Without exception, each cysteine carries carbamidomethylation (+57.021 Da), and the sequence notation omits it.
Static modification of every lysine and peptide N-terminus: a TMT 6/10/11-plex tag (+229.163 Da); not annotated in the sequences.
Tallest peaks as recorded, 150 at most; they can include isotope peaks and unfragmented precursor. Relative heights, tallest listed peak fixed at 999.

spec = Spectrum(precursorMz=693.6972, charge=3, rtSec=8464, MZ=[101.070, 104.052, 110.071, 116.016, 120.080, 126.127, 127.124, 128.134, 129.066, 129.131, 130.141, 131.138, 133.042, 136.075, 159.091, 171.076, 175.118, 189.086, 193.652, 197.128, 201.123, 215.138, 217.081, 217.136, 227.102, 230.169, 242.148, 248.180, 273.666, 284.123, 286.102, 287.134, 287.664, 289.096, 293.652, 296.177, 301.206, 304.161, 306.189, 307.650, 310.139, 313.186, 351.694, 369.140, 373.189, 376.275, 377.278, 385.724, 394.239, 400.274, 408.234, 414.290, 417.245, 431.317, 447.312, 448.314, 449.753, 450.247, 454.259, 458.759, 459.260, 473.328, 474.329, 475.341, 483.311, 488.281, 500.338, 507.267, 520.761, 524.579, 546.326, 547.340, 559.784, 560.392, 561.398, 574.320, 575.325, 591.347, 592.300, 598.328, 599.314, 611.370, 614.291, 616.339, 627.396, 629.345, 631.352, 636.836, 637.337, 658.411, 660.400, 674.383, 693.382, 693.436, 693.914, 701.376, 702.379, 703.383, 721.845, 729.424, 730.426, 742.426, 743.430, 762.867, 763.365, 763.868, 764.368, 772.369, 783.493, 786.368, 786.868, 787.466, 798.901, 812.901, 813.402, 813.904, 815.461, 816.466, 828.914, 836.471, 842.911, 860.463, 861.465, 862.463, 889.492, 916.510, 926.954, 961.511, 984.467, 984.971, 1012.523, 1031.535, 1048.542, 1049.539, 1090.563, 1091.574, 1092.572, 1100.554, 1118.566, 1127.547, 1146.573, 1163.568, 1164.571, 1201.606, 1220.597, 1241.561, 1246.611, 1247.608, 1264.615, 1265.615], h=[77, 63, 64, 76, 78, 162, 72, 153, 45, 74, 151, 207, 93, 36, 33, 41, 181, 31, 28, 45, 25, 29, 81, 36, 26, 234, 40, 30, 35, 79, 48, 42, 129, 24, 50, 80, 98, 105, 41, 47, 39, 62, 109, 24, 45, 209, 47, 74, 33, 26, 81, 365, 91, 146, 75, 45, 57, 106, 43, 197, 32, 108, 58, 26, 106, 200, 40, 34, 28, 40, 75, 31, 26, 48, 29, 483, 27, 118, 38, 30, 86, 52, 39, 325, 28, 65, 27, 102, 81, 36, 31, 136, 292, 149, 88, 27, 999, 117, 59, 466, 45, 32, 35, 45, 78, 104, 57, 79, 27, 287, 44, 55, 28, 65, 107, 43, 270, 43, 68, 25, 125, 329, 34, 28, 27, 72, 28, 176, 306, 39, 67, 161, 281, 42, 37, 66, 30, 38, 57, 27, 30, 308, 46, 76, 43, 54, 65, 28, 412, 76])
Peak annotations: 702.379 b4, 574.320 b3, 729.424 y6, 1264.615 y11, 414.290 b2, 860.463 y7, 616.339 y5, 1163.568 y10, 1048.542 y9, 815.461 b5, 230.169 tag ion, 131.138 tag reporter, 488.281 y4, 175.118 y1, 961.511 y8, 126.127 tag reporter, 1031.535 b7, 128.134 tag reporter, 130.141 tag reporter, 674.383 a4, 703.383 b4 M+1, 304.161 y2, 301.206 b1, 133.042 immonium C(cam), 417.245 y3, 599.314 y5-17, 217.081 int TD, 101.070 immonium Q, 1201.606 b9-18, 1265.615 y11 M+1, 546.326 a3, 129.131 tag reporter, 916.510 b6, 127.124 tag reporter, 1246.611 y11-18, 104.052 immonium M, 313.186 int LQA, 1118.566 b8, 787.466 a5, 1164.571 y10 M+1, 373.189 int MLQ, 730.426 y6 M+1, 197.128 int IT-18, 816.466 b5 M+1, 1049.539 y9 M+1, 287.134 y2-17, 171.076 int ST-18, 242.148 int QI, 1100.554 b8-18, 861.465 y7 M+1, 189.086 int ST, 598.328 y5-18, 215.138 int IT, 1247.608 y11-18 M+1, 862.463 y7 M+2, 575.325 b3 M+1, 289.096 int CQ
Candidates:
1. ALCQITDSTMLQAIER (prob. 99%)
Molecular formula: C84[13C]4H152N23[15N]O29S2 | Theoretical neutral mass: 2078.0703 Da | Precursor mass error: -0.3 ppm | Intensity explained: 57% | From protein: Coatomer subunit gamma (COPG1, A0ABI7WWC1) | Residues: 127-142 | Protein's organism: Felis catus | Observed mass: 2078.070 Da

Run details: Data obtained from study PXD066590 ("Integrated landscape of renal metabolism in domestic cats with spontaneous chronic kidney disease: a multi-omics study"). Organism(s): Felis catus. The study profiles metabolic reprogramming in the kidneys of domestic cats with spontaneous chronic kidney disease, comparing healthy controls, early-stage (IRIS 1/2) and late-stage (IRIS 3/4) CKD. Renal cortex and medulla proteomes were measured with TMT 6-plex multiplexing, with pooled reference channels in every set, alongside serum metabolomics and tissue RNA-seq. Tissue bead-beaten in RIPA, spiked with beta-lactoglobulin, reduced, alkylated, acetone precipitated, trypsin/Lys-C digested, TMT 6-plex labelled, pooled, RP and SCX cleaned; nanoLC-MS/MS on Orbitrap Fusion Lumos, three injections per TMT set. Sample details: material: kidney cortex. Proteins were cut into peptides with trypsin. Acquisition was done on Orbitrap Fusion Lumos.